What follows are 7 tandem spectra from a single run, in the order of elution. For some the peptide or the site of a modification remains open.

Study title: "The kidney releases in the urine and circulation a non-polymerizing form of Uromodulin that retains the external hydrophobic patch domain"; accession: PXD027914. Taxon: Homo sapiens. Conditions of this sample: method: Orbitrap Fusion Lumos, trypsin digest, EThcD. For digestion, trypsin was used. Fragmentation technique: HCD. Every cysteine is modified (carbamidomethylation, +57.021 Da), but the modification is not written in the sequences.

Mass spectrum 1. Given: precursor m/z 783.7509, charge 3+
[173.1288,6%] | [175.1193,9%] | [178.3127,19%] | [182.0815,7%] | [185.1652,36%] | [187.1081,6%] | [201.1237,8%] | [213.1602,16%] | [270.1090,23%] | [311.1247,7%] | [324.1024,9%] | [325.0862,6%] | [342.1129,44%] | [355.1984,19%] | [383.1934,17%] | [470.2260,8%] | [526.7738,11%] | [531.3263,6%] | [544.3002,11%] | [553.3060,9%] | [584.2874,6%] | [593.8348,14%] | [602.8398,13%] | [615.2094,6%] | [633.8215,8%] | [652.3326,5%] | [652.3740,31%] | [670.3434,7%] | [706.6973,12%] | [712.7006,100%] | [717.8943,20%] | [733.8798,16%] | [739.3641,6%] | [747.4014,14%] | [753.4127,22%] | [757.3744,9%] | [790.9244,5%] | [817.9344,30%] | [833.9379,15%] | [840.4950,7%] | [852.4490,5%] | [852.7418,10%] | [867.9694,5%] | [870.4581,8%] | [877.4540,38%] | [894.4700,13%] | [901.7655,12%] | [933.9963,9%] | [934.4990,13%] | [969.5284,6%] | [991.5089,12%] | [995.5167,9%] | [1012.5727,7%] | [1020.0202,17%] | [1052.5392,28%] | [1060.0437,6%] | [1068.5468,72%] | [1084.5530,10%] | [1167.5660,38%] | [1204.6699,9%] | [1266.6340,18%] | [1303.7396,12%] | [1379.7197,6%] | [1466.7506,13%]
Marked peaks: 175.1193 -> y1 +R; 531.3263 -> y4 +IKD; 747.4014 -> y6 +SE; 894.4700 -> y7 +F; 995.5167 -> y8 +T; 1052.5392 -> y9 +G; 526.7738 -> y9²⁺; 1167.5660 -> y10 +N[+0.9840]; 584.2874 -> y10²⁺; 1266.6340 -> y11 +V; 633.8215 -> y11²⁺; 1379.7197 -> y12 +L; 1466.7506 -> y13 +S; 733.8798 -> y13²⁺; 833.9379 -> y15²⁺ +SL; 877.4540 -> y16²⁺ +S; 933.9963 -> y17²⁺ +I; 991.5089 -> y18²⁺ +D; 1020.0202 -> y19²⁺ +G; 1068.5468 -> y20²⁺ +P; 712.7006 -> y20³⁺; 213.1602 -> b2 +IV; 969.5284 -> b10; 1060.0437 -> y20-NH3²⁺; 185.1652 -> a2; 173.1288 -> internal IS-CO; 201.1237 -> internal IS; 270.1090 -> internal PGD; 383.1934 -> internal PGDI; 470.2260 -> internal PGDIS; 934.4990 -> y17²⁺+i
Match: IVPGDISSLSLVN[+0.9840]GTFSEIKDR selected as M+1 [very likely]
Modified residues: deamidation on N13
Species: Homo sapiens
Order taken from the database: I1-V2, S8-L9, S17-E18, I19-D21

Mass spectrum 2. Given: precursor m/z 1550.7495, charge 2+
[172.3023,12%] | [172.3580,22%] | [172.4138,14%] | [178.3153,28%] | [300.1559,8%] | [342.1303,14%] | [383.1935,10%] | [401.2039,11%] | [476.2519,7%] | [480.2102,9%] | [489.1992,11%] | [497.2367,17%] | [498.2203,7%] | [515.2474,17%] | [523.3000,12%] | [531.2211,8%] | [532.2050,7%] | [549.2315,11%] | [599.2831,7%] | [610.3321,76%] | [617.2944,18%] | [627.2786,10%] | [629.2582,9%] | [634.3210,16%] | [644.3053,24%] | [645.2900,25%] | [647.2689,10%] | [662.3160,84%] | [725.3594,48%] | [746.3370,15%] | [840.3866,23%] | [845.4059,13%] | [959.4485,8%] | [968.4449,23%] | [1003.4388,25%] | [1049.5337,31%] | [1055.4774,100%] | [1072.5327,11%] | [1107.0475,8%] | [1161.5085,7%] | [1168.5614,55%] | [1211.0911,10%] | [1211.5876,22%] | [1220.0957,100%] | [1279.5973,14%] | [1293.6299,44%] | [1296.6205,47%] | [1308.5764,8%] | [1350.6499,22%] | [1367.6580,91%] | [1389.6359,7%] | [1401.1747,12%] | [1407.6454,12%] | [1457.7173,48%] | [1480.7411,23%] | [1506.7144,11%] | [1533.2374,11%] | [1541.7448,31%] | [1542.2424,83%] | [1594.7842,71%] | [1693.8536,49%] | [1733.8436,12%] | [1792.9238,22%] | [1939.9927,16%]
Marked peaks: 523.3000 -> y4; 610.3321 -> y5 +S; 725.3594 -> y6 +D; 840.3866 -> y7 +D; 968.4449 -> y8 +Q; 1055.4774 -> y9 +S; 1168.5614 -> y10 +L; 1296.6205 -> y11 +Q; 1367.6580 -> y12 +A; 1480.7411 -> y13 +I; 1594.7842 -> y14 +N; 1693.8536 -> y15 +V; 1792.9238 -> y16 +V; 1939.9927 -> y17 +F; 1049.5337 -> y19²⁺ +GT; 300.1559 -> b3 +AN[+0.9840]L; 401.2039 -> b4 +T; 515.2474 -> b5 +N; 662.3160 -> b6 +F; 1279.5973 -> y11-NH3; 1211.0911 -> y22-NH3²⁺; 383.1935 -> b4-H2O; 497.2367 -> b5-H2O; 498.2203 -> b5-NH3; 644.3053 -> b6-H2O; 645.2900 -> b6-NH3; 1389.6359 -> b13-NH3; 634.3210 -> a6; 1541.7448 -> parent-NH3²⁺; 476.2519 -> internal LTNF; 1211.5876 -> y22-NH3²⁺+i; 1542.2424 -> parent-NH3²⁺+i
Match: AN[+0.9840]LTNFPENGTFVVNIAQLSQDDSGRYK selected as M+1 [likely] or ANLTN[+0.9840]FPENGTFVVNIAQLSQDDSGRYK selected as M+1 [long shot]
Species: Homo sapiens

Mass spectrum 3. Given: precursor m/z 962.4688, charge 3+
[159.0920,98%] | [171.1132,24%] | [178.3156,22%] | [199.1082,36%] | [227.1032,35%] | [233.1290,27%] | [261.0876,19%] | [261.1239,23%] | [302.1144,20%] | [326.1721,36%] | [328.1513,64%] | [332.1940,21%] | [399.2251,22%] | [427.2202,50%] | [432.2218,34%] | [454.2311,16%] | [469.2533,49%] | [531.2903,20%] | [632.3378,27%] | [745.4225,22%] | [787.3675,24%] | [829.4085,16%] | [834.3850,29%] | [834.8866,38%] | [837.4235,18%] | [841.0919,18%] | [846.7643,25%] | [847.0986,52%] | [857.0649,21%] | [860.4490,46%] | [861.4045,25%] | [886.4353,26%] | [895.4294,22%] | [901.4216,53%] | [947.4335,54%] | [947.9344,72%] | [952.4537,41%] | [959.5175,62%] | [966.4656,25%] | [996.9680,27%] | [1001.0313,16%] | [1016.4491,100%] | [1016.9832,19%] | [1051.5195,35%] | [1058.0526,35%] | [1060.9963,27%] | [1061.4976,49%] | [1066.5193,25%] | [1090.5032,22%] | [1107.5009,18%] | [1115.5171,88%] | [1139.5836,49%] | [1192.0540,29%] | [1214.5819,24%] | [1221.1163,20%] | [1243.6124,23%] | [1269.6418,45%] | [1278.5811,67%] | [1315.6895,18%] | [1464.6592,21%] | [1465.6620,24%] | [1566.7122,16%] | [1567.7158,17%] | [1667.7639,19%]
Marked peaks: 432.2218 -> y4; 531.2903 -> y5 +V; 632.3378 -> y6 +T; 745.4225 -> y7 +L; 860.4490 -> y8 +D; 959.5175 -> y9 +V; 1315.6895 -> y12 +DQI; 1001.0313 -> y18²⁺; 1058.0526 -> y19²⁺ +N; 1139.5836 -> y20²⁺ +Y; 1221.1163 -> y21²⁺ +Y; 1269.6418 -> y22²⁺ +P; 846.7643 -> y22³⁺; 261.0876 -> b2 +N[-17.0265]Y; 847.0986 -> y22³⁺+i
Match: N[-17.0265]YSPYYNTIDDLKDQIVDLTVGNNK [likely]

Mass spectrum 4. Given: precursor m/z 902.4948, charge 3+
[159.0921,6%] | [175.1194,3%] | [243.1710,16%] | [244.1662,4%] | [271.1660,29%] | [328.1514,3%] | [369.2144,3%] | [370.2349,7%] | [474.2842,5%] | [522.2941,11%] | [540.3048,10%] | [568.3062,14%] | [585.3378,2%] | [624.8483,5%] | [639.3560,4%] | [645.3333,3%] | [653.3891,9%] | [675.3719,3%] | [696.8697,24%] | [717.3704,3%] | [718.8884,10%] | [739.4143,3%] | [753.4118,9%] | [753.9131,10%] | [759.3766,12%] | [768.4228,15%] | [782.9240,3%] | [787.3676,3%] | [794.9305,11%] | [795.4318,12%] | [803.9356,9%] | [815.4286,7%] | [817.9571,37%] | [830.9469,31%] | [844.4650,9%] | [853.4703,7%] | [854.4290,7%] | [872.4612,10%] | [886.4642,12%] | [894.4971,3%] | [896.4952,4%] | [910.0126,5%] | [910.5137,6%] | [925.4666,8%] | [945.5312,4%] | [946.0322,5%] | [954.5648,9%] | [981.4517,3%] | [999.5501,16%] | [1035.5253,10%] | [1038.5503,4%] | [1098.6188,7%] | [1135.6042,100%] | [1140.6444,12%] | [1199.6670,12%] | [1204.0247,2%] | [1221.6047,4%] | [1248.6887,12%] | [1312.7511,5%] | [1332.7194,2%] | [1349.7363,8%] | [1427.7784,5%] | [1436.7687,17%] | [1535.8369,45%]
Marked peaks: 244.1662 -> y2 +PK; 585.3378 -> y5 +INN; 815.4286 -> y7 +TE; 886.4642 -> y8 +A; 999.5501 -> y9 +I; 1098.6188 -> y10 +V; 1199.6670 -> y11 +T; 1312.7511 -> y12 +I; 1427.7784 -> y13 +N[+0.9840]; 782.9240 -> y14²⁺ +H; 954.5648 -> b8; 1140.6444 -> b9 +W; 639.3560 -> b10²⁺ +H; 696.8697 -> b11²⁺ +N[+0.9840]; 753.4118 -> b12²⁺ +I; 803.9356 -> b13²⁺ +T; 853.4703 -> b14²⁺ +V; 910.0126 -> b15²⁺ +I; 945.5312 -> b16²⁺ +A; 568.3062 -> y5-NH3; 794.9305 -> b13-H2O²⁺; 844.4650 -> b14-H2O²⁺; 896.4952 -> parent-NH3³⁺; 159.0921 -> immonium W; 753.9131 -> b12²⁺+i; 795.4318 -> b13-H2O²⁺+i; 910.5137 -> b15²⁺+i; 946.0322 -> b16²⁺+i
Match: LLDRETLLWHN[+0.9840]ITVIATEINNPK selected as M+1 [very likely]
Modified residues: deamidation on N11
Species: Homo sapiens
Order taken from the database: L1-L8, T17-E18, I19-N21, P22-K23

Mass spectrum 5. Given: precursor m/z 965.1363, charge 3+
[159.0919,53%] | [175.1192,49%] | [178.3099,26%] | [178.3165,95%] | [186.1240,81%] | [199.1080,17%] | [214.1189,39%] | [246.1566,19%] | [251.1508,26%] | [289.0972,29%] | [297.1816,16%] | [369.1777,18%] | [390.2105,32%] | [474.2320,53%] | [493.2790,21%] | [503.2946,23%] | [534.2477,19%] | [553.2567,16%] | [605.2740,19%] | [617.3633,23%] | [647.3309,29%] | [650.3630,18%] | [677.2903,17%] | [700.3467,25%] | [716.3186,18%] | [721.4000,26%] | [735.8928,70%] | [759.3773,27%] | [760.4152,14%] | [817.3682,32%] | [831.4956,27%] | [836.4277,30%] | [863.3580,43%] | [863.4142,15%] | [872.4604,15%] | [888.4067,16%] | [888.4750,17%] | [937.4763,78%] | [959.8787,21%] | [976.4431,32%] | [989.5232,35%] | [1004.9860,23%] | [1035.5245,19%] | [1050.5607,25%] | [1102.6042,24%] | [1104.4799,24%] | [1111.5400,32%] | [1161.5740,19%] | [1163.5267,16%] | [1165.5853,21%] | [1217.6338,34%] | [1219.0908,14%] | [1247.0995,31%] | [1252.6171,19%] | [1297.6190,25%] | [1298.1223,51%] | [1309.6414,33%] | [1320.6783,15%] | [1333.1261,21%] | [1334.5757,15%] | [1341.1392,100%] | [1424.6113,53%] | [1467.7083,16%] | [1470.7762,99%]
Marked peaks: 175.1192 -> y1 +R; 390.2105 -> y3 +SQ; 503.2946 -> y4 +L; 650.3630 -> y5 +F; 721.4000 -> y6 +A; 836.4277 -> y7 +D; 937.4763 -> y8 +T; 1050.5607 -> y9 +I; 1165.5853 -> y10 +N[+0.9840]; 1252.6171 -> y11 +S; 1309.6414 -> y12 +G; 1467.7083 -> y14 +GT; 289.0972 -> b3 +CGA; 700.3467 -> b7; 863.4142 -> b8 +Y
Match: CGALQGLYTTVDFGTGSN[+0.9840]ITDAFLSQR [very likely]
Modified residues: deamidation on N18
Species: Homo sapiens
Order taken from the database: C1-A3, L4-L7, T9-F13, G14-T15, S25-Q26

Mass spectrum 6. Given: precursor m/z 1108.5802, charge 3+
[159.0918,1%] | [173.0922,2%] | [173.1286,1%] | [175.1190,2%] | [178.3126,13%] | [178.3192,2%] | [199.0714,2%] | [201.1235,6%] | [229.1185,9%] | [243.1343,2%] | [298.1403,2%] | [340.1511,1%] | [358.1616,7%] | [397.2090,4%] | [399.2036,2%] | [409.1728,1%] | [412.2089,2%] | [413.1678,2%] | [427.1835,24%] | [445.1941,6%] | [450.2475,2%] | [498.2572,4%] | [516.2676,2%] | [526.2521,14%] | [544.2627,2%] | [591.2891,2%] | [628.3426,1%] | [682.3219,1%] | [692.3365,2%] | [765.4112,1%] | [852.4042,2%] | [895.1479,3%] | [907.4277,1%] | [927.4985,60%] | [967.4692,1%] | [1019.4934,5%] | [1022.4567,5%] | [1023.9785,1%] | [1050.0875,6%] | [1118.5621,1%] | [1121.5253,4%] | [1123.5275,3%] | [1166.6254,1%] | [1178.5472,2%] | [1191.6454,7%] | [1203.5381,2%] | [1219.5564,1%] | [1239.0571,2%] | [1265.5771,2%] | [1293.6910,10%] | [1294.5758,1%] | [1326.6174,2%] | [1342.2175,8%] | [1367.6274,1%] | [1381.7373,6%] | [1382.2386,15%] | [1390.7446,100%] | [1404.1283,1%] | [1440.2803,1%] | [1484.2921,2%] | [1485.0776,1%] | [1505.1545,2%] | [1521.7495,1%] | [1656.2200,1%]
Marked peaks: 175.1190 -> y1 +R; 450.2475 -> y4 +GAF; 1050.0875 -> y20²⁺; 1191.6454 -> y23²⁺ +PAN[+0.9840]; 1293.6910 -> y25²⁺ +GF; 1342.2175 -> y26²⁺ +P; 1390.7446 -> y27²⁺ +P; 1440.2803 -> y28²⁺ +V; 229.1185 -> b2 +DL; 358.1616 -> b3 +E; 445.1941 -> b4 +S; 544.2627 -> b5 +V; 1381.7373 -> y27-H2O²⁺; 1382.2386 -> y27-NH3²⁺; 340.1511 -> b3-H2O; 427.1835 -> b4-H2O; 526.2521 -> b5-H2O; 201.1235 -> a2; 516.2676 -> a5; 243.1343 -> internal LE; 397.2090 -> internal GLPE; 399.2036 -> internal PPGF
Match: DLESVPPGFPAN[+0.9840]VTTLSLSANRLPGLPEGAFR [likely]

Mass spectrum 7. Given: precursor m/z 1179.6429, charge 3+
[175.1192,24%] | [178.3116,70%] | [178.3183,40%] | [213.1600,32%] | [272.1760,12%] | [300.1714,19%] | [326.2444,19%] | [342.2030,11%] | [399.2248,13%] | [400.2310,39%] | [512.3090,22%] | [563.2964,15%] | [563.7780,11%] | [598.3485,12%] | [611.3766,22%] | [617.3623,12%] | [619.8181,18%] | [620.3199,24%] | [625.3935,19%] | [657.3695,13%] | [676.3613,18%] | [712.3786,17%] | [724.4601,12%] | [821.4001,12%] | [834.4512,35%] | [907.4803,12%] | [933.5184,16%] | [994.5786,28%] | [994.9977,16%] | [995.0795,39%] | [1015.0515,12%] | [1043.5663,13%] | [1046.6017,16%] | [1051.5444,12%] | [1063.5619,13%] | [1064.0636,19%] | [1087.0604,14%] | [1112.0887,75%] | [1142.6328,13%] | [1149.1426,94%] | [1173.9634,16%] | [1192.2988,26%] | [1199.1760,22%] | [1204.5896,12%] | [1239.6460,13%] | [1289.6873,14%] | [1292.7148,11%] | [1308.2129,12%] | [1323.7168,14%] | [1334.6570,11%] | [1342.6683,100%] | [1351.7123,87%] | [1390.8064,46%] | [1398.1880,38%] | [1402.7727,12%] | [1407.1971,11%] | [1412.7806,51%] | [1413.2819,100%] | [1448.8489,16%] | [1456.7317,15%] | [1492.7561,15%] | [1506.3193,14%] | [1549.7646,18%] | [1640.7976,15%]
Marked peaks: none made
Match: unknown